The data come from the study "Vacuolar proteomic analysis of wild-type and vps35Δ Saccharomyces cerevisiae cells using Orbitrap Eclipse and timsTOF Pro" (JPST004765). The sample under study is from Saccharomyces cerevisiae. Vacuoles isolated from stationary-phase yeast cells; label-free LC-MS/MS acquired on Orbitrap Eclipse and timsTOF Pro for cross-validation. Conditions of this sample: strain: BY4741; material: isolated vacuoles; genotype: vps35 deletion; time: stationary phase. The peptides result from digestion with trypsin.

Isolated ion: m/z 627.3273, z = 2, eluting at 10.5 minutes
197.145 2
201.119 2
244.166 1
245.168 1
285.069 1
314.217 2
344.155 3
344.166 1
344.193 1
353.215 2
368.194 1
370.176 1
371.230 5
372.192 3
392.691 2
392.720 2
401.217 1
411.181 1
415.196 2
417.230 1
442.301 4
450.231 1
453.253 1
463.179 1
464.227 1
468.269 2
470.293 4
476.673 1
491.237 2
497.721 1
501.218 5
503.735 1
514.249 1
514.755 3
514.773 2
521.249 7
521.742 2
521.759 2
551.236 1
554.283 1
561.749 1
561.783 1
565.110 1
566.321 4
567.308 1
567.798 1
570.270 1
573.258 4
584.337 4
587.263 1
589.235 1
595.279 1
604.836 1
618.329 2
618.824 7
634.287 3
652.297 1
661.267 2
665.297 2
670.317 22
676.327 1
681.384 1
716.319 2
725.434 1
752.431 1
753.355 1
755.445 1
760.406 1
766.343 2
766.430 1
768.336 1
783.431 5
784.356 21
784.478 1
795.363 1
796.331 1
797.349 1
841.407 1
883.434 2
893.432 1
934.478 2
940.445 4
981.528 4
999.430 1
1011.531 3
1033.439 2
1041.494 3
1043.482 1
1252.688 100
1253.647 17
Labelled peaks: 314.217: b3, 370.176: b7-NH3++, 392.691: y7++, 464.227: b9-NH3++, 470.293: b4, 514.249: y9++, 554.283: b10++, 561.783: y10-H2O++, 566.321: b5-H2O, 567.308: b5-NH3, 584.337: b5, 595.279: y5-H2O, 618.329: parent-H2O++, 618.824: parent-NH3++, 652.297: y6-H2O, 670.317: y6, 766.343: y7-H2O, 784.356: y7, 940.445: y8, 1253.647: parent
Top candidate: IISRNGDTSYK
Confidence: fairly confident
Modified residues: none
Calculated mass: 1252.6412 Da
Mass error: -0.9 ppm
Matched intensity: 30%
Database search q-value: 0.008
Protein: Structural maintenance of chromosomes protein 1 (SMC1, P32908)
Residues: 110-120
Observed mass: 1252.640 Da
Stretches of unproven order: G6-Y10